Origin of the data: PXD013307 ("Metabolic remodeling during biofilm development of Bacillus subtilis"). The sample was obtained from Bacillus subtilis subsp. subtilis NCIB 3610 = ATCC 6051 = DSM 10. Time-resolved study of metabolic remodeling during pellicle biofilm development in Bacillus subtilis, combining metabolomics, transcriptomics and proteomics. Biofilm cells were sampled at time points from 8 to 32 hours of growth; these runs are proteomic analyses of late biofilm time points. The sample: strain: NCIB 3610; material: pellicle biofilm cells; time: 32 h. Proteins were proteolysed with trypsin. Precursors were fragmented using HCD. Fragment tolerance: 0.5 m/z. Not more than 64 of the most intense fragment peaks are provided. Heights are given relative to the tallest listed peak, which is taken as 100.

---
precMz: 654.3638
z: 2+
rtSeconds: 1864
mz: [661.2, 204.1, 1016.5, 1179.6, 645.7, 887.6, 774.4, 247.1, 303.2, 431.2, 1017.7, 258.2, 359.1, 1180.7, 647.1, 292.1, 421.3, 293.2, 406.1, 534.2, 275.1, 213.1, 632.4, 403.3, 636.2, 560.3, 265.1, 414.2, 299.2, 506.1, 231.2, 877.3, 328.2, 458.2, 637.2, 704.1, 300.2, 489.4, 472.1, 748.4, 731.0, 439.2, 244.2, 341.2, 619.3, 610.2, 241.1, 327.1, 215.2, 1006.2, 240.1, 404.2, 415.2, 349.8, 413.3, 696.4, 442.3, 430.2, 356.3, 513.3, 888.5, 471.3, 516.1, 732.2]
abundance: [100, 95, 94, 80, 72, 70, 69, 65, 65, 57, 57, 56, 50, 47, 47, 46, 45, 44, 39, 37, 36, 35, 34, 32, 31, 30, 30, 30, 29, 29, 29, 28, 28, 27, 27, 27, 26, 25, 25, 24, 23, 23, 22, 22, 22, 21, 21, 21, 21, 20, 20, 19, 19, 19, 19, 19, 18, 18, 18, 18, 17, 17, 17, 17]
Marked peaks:
  204.1 y2
  303.2 y3
  431.2 y4
  560.3 y5
  661.2 y6
  774.4 y7
  887.6 y8
  1016.5 y9
  1179.6 y10
  292.1 b2
  421.3 b3
  534.2 b4
  748.4 b6
  877.3 b7
  439.2 b7^2
  413.3 y4-18
  414.2 y4-17
  275.1 b2-17
  516.1 b4-18
  888.5 y8+i
  1017.7 y9+i
  1180.7 y10+i
Assignment: KYELLTEQVGK (confidence 0.99)
Modified residues: none
Formula: C59H98N14O19
Calculated mass: 1306.7133 Da
Intensity explained: 47%
Backbone bonds with an ion: 9 of 10
Protein: Pyrroline-5-carboxylate reductase 3 (proG, Q00777)
Residues: 260-270
Residues the ladder does not order: G10-K11